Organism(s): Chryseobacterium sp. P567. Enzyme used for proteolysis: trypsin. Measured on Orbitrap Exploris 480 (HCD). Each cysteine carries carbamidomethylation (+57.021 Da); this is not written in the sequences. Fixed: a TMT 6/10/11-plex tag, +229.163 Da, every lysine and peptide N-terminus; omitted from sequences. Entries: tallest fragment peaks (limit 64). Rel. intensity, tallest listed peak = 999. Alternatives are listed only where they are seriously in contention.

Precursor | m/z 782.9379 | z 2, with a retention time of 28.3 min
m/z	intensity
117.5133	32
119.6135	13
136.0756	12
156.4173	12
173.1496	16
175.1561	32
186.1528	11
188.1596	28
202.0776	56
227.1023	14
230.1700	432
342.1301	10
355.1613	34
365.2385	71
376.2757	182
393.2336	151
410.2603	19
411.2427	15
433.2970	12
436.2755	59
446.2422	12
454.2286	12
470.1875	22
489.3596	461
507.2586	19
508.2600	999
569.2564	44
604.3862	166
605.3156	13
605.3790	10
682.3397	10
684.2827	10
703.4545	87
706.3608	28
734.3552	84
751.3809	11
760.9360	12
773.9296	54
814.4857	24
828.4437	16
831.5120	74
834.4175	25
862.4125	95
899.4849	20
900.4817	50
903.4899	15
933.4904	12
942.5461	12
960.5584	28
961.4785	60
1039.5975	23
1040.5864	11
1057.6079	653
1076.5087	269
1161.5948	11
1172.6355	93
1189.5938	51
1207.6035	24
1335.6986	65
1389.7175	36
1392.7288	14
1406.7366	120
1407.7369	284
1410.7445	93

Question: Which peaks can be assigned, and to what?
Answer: 136.0756 = immonium Y, 227.1023 = PE internal, 230.1700 = intact tag, 342.1301 = DPE internal, 355.1613 = PEQ internal, 365.2385 = a1, 376.2757 = y1, 393.2336 = b1, 454.2286 = PEQV internal, 470.1875 = DPEQ internal, 489.3596 = y2, 508.2600 = b2, 569.2564 = PEQVD internal, 604.3862 = y3, 605.3156 = b3, 682.3397 = PEQVDL internal, 703.4545 = y4, 706.3608 = a4, 734.3552 = b4, 773.9296 = p-H2O^2, 814.4857 = y5-NH3, 831.5120 = y5, 834.4175 = a5, 862.4125 = b5, 933.4904 = a6, 942.5461 = y6-H2O, 960.5584 = y6, 961.4785 = b6, 1039.5975 = y7-H2O, 1040.5864 = y7-NH3, 1057.6079 = y7, 1076.5087 = b7, 1161.5948 = a8, 1172.6355 = y8, 1189.5938 = b8

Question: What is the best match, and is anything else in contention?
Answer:
1) YDPEQVDLK, probability 99%

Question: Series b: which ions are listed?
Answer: b1, b2, b3, b4, b5, b6, b7 and b8.

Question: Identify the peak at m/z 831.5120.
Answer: For m/z 831.5120, the assignment is y5: the last 5 residues (QVDLK), charge 1+.

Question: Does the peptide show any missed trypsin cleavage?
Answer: There are none.

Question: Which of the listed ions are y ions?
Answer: y1, y2, y3, y4, y5, y6, y7 and y8.